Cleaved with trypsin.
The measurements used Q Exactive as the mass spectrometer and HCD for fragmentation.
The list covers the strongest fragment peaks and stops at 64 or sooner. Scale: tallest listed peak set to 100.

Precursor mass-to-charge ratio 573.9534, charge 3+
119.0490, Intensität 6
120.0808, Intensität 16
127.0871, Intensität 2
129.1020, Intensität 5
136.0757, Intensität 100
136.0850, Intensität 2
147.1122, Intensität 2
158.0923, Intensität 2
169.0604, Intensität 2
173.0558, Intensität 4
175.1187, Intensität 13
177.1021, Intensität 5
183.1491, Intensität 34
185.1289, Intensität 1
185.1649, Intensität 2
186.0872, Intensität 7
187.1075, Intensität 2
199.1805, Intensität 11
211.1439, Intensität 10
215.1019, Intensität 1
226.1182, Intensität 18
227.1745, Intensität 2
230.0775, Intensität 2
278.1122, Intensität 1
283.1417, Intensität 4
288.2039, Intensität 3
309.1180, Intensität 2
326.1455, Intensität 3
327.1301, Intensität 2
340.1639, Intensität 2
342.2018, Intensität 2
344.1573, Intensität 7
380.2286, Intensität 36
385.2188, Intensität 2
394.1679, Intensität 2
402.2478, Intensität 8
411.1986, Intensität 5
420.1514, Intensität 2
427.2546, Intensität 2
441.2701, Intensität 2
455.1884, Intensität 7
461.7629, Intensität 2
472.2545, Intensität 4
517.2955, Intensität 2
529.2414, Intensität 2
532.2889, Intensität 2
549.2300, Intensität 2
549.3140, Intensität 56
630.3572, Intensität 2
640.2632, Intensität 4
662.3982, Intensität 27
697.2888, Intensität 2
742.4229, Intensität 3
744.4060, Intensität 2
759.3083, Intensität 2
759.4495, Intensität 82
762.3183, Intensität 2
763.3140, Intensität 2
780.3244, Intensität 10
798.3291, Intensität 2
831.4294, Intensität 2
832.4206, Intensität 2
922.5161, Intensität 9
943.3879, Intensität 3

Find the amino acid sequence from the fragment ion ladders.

From precursor m/z 573.9534 and charge 3+, the neutral mass comes to 1718.838 Da.

Reading the y ions from the C-terminus, with water plus a proton (19.018) as the start:
y1 175.1187: +156.1009 = R
y2 288.2039: +113.0852 = L/I
y3 402.2478: +114.0439 = N
y4 549.3140: +147.0662 = F
y5 662.3982: +113.0842 = L/I
y6 759.4495: +97.0513 = P
y7 922.5161: +163.0666 = Y
Step from the final y ion to the whole peptide (MH+): 797.33 = an unread stretch

b ions: N-terminus first, starting mass one proton (1.007):
b2 173.0558: +172.0485 = a gap that fits D + G (order open)
b3 230.0775: +57.0217 = G
b4 327.1301: +97.0526 = P
b5 455.1884: +128.0583 = Q
b7 640.2632: +185.0748 = a gap that fits A + N, or G + Q (order open)
b8 697.2888: +57.0256 = G
b9 798.3291: +101.0403 = T

Putting the steps together: [172.0485]GPQ[185.0748]GTYPLFNLR. This is not a full sequence. Mass does not tell L from I, so L stands for either.

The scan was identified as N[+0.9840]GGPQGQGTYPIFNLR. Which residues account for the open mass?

172.0485 Da is N[+0.9840]G, whose residues add up to 172.048.
185.0748 Da is GQ, whose residues add up to 185.080.
Its calculated mass is 1718.838 Da, and the precursor gives 1718.838.

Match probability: 99%
Fragment annotation:
175.12  y(1)
288.20  y(2)
402.25  y(3)
549.31  y(4)
662.40  y(5)
759.45  y(6)
380.23  y(6) 2+
922.52  y(7)
461.76  y(7) 2+
173.06  b(2)
230.08  b(3)
327.13  b(4)
455.19  b(5)
640.26  b(7)
697.29  b(8)
798.33  b(9)
158.09  y(1)-NH3
385.22  y(3)-NH3
532.29  y(4)-NH3
742.42  y(6)-NH3
309.12  b(4)-H2O
780.32  b(9)-H2O
943.39  b(10)-H2O
183.15  internal-PI-CO
186.09  internal-QG
211.14  internal-PI
226.12  internal-PQ
283.14  internal-GPQ
340.16  internal-GGPQ
344.16  internal-GQGT
411.20  internal-PQGQ
472.25  internal-PIFN
120.08  imm(F)
136.08  imm(Y)